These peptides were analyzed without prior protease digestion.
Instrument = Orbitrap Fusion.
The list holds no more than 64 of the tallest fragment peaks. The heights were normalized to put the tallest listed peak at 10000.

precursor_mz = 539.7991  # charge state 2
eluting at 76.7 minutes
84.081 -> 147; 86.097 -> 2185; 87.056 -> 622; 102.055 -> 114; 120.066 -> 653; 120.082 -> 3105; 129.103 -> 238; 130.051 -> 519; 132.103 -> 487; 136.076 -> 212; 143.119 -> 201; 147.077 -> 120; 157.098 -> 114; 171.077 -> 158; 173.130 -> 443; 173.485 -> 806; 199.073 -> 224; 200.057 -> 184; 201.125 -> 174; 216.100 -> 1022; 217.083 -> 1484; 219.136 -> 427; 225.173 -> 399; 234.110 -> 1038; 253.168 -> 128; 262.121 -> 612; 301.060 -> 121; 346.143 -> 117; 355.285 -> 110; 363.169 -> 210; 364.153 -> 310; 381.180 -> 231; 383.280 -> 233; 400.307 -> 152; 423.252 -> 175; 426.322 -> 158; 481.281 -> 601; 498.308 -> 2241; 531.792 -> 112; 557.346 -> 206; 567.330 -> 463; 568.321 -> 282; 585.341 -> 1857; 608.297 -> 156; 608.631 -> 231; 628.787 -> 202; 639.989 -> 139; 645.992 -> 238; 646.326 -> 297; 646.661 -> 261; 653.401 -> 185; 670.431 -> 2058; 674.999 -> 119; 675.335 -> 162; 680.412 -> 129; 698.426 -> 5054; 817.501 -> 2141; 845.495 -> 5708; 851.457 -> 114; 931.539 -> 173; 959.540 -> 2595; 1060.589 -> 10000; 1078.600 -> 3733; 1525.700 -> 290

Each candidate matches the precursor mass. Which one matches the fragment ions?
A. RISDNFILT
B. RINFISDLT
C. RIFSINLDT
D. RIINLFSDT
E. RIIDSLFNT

Best fit: E
Matching the b and y ions to the spectrum gives 2 for A, 2 for B, 2 for C, 3 for D and 10 for E.

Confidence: almost certain
Assignments:
86.097	imm L/I
87.056	imm N
102.055	y1-H2O+
120.066	y1+
120.082	imm F
173.130	int SL-CO
201.125	int SL
216.100	y2-H2O+
217.083	y2-NH3+
234.110	y2+
253.168	b2-NH3+
262.121	int FN
355.285	a3+
363.169	y3-H2O+
364.153	y3-NH3+
381.180	y3+
383.280	b3+
423.252	b7++
481.281	b4-NH3+
498.308	b4+
557.346	a5+
567.330	b5-H2O+
585.341	b5+
670.431	a6+
680.412	b6-H2O+
698.426	b6+
817.501	a7+
845.495	b7+
931.539	a8+
959.540	b8+
1078.600	prec+